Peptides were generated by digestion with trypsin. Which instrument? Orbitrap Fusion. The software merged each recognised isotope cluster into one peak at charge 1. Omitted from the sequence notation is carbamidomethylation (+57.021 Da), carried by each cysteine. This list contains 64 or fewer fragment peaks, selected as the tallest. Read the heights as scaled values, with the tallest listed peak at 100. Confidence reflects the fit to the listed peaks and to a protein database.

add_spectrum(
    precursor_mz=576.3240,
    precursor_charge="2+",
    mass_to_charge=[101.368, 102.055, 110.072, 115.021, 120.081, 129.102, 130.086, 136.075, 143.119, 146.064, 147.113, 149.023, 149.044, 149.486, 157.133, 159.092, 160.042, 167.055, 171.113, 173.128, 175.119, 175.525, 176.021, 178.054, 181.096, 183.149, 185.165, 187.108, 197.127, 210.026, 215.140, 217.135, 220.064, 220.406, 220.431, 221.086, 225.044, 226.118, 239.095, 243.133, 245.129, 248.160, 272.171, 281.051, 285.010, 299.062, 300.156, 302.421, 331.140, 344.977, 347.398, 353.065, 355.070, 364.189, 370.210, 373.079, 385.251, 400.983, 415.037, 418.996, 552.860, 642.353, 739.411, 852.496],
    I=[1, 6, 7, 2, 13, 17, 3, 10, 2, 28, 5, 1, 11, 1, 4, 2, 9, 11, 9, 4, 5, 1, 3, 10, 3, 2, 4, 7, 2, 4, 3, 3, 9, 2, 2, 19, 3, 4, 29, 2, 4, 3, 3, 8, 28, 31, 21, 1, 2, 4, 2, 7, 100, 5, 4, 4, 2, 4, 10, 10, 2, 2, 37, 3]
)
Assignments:
ion	m/z
immonium E	102.055
a2	143.119
b2	171.113
y1	175.119
y2	272.171
b3	300.156
y6(2+)	370.210
y3	385.251
y5	642.353
y6	739.411
y7	852.496
Call: IGELPQELPR
Chance of being right: 0.99
Alternatives: nothing close
Modified residues: none; Theoretical neutral mass: 1150.6346 Da; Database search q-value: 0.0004; Neutral mass: 1150.633 Da; Order not fixed by the main ion series: I1-G2, Q6-E7